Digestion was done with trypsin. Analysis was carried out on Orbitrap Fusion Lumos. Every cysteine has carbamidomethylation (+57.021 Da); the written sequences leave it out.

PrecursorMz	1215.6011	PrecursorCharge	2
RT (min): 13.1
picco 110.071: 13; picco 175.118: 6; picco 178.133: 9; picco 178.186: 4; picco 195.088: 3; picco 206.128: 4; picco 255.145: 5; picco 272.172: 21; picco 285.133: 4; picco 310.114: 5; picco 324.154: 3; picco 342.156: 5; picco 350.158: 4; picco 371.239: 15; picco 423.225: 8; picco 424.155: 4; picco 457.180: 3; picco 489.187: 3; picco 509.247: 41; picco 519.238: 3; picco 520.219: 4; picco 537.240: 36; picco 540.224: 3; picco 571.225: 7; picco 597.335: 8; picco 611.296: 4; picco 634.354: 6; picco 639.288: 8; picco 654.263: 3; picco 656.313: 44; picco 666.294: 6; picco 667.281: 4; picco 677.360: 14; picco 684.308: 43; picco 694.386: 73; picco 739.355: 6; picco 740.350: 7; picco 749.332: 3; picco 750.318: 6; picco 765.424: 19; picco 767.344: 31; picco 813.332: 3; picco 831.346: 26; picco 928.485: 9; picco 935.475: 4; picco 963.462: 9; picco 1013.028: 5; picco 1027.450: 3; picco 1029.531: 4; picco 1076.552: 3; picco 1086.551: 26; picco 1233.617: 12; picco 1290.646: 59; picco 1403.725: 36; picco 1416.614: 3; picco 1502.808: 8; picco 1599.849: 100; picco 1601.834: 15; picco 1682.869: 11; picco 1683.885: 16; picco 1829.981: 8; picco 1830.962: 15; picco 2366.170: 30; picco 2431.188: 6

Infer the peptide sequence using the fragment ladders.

From precursor m/z 1215.6011 and charge 2+, the neutral mass comes to 2429.188 Da.

Stepping through the y ions from the C-terminus, beginning from water plus a proton (19.018):
y1 175.118: +156.100 = R
y2 272.172: +97.054 = P
y3 371.239: +99.067 = V
y5 597.335: +226.096 = possibly E + P
y6 694.386: +97.051 = P
y7 765.424: +71.038 = A
y8 928.485: +163.061 = Y
y9 1029.531: +101.046 = T
y10 1086.551: +57.020 = G
y11 1233.617: +147.066 = F
y12 1290.646: +57.029 = G
y13 1403.725: +113.079 = L/I
y14 1502.808: +99.083 = V
y15 1599.849: +97.041 = P
How far from the last y ion to MH+? 830.35 = an open gap

The b ions, taken from the N-terminus, build up from a proton (1.007):
b? 537.240: +536.233 = an open gap
b? 684.308: +147.068 = F
b? 831.346: +147.038 = M(+15.99)

What the steps support is [gap 536.233]FM(+15.99)PVLGFGTYAP[gap 226.096]VPR; they leave the rest open. Leu and Ile weigh the same, so both are written L.

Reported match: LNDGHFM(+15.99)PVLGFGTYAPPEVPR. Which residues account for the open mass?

536.233 = LNDGH (calculated 536.234)
226.096 = PE (calculated 226.095)
Total: 2429.184 Da calculated, 2429.188 Da from the precursor.

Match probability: 99%
Assignments: 110.071 is immonium H | 175.118 is y1 | 195.088 is int GH | 255.145 is y2-NH3 | 272.172 is y2 | 285.133 is int HF | 310.114 is int DGH | 324.154 is int PPE | 342.156 is int GHF | 371.239 is y3 | 423.225 is int PPEV | 424.155 is int NDGH | 457.180 is int DGHF | 489.187 is int GHFM(+15.99) | 509.247 is a5 | 520.219 is b5-NH3 | 537.240 is b5 | 597.335 is y5 | 656.313 is a6 | 666.294 is b6-H2O | 667.281 is b6-NH3 | 677.360 is y6-NH3 | 684.308 is b6 | 694.386 is y6 | 765.424 is y7 | 767.344 is b7-CH4SO | 813.332 is b7-H2O | 831.346 is b7 | 928.485 is y8 | 963.462 is b9-CH4SO | 1029.531 is y9 | 1076.552 is b10-CH4SO | 1086.551 is y10 | 1233.617 is y11 | 1290.646 is y12 | 1403.725 is y13 | 1502.808 is y14 | 1599.849 is y15